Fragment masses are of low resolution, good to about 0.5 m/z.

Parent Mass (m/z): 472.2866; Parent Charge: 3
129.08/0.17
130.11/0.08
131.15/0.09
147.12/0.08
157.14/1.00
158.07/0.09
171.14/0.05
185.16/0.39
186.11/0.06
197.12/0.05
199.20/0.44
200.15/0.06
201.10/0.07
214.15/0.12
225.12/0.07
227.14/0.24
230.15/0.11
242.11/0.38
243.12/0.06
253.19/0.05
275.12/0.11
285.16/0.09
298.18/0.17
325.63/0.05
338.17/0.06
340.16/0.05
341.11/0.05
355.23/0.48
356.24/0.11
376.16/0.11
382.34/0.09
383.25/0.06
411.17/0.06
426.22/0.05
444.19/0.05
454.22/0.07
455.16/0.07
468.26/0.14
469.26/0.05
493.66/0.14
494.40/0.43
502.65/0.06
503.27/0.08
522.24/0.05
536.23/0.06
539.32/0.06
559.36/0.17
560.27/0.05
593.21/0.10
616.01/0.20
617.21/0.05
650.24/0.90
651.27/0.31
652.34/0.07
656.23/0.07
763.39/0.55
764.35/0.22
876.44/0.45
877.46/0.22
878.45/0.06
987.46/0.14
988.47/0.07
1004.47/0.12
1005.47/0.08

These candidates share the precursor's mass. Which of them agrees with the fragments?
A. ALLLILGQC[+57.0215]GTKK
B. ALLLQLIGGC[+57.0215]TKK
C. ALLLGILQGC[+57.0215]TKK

Choice B (ALLLQLIGGC[+57.0215]TKK).

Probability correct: 99%
Peaks accounted for: 157.14 = a2+ | 650.24 = y6+ | 763.39 = y7+ | 876.44 = y8+ | 185.16 = b2+ | 651.27 = y6+ 13C | 877.46 = y8+ 13C | 764.35 = y7+ 13C | 616.01 = y11++ | 129.08 = y1-H2O+ | 559.36 = y10++ | 298.18 = b3+ | 987.46 = y9-NH3+ | 1004.47 = y9+ | 376.16 = y3+ | 275.12 = y2+ | 593.21 = y5+ | 382.34 = y7++ | 1005.47 = y9+ 13C | 147.12 = y1+ | 988.47 = y9-NH3+ 13C | 502.65 = y9++ | 536.23 = y4+ | 539.32 = b5+ | 325.63 = y6++ | 522.24 = b5-NH3+